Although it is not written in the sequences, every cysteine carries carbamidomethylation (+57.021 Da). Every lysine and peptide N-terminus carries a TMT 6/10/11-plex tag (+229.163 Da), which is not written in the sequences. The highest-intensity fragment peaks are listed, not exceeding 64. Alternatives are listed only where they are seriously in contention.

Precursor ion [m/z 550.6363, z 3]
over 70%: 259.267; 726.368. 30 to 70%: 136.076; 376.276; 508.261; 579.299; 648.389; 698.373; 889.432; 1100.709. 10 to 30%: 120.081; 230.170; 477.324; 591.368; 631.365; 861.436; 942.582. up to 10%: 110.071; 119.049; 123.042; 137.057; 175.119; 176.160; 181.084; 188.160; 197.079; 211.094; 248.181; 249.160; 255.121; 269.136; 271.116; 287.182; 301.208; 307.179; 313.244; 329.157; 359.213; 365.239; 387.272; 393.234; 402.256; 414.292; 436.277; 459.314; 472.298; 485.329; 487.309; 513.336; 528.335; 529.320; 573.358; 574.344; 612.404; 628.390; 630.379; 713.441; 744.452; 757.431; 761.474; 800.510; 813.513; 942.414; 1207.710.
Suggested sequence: YDAFYLGNTK - confident, 99%
Bonds covered: 9 of 9 | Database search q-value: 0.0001 | Protein: Peptidoglycan-N-acetylmuramic acid deacetylase PdaA (pdaA, O34928) | Organism: Bacillus subtilis | Order taken from the database: none
Fragment annotation:
120.08  F immonium
136.08  Y immonium
230.17  intact tag
287.18  y3-H2O++
365.24  a1
376.28  y1
393.23  b1
459.31  y2-H2O
477.32  y2
508.26  b2
573.36  y3-H2O
574.34  y3-NH3
579.30  b3
591.37  y3
630.38  y4-H2O
631.37  y4-NH3
648.39  y4
698.37  a4
726.37  b4
744.45  y5-NH3
761.47  y5
861.44  a5
889.43  b5

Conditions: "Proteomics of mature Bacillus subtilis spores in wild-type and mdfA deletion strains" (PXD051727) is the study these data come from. Species of origin: Bacillus subtilis PY79. The sample: strain: PY79; material: mature spores; extract: high pH reversed-phase peptide fraction; fraction: 5. Digestion was done with trypsin. Analysis was carried out on Orbitrap Fusion.